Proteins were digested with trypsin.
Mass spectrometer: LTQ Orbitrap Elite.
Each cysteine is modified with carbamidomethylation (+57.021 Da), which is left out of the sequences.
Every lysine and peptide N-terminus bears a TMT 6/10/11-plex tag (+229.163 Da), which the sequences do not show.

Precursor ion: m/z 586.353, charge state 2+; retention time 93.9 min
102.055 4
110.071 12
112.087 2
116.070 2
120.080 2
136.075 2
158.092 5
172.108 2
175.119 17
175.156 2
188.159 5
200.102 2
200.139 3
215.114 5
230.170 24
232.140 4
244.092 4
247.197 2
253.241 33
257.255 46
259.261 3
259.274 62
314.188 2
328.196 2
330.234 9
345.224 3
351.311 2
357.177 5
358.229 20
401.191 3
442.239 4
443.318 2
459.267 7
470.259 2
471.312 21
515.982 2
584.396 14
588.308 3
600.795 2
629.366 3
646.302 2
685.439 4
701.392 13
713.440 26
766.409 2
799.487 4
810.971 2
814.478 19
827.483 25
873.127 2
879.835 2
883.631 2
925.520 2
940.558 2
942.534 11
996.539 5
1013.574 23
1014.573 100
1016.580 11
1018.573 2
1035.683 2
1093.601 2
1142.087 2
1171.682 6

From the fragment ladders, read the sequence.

The precursor sits at m/z 586.353 with charge 2+, so the neutral mass is 1170.691 Da.

Stepping through the y ions from the C-terminus, beginning from water plus a proton (19.018):
y1 175.119: +156.101 = R
y2 232.140: +57.021 = G
y3 345.224: +113.084 = L/I
y4 459.267: +114.043 = N
y5 588.308: +129.041 = E
y6 701.392: +113.084 = L/I
y7 814.478: +113.086 = L/I
From the final y ion to the full peptide (MH+): 357.22 = Q with the terminal +229.16

b series from the N-terminal end, starting value H+ (1.007):
b1 358.229: +357.222 = Q with the terminal +229.16
b2 471.312: +113.083 = L/I
b3 584.396: +113.084 = L/I
b4 713.440: +129.044 = E
b5 827.483: +114.043 = N
b6 940.558: +113.075 = L/I
From the final b ion to the whole peptide (MH+ minus water): 213.13 = a gap consistent with G + R, or N + V

Calculated mass 1170.692 Da; matched peptide QIIENIGR. These steps cannot tell L from I.

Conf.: 0.99
Identified fragments:
* 175.12 = y1+
* 232.14 = y2+
* 345.22 = y3+
* 459.27 = y4+
* 588.31 = y5+
* 701.39 = y6+
* 814.48 = y7+
* 358.23 = b1+
* 471.31 = b2+
* 584.40 = b3+
* 713.44 = b4+
* 827.48 = b5+
* 940.56 = b6+
* 158.09 = y1-NH3+
* 215.11 = y2-NH3+
* 328.20 = y3-NH3+
* 442.24 = y4-NH3+
* 330.23 = a1+
* 443.32 = a2+
* 685.44 = a4+
* 799.49 = a5+
* 357.18 = int IEN
* 470.26 = int IIEN
* 102.06 = immonium E
* 112.09 = immonium R-NH3
* 230.17 = whole tag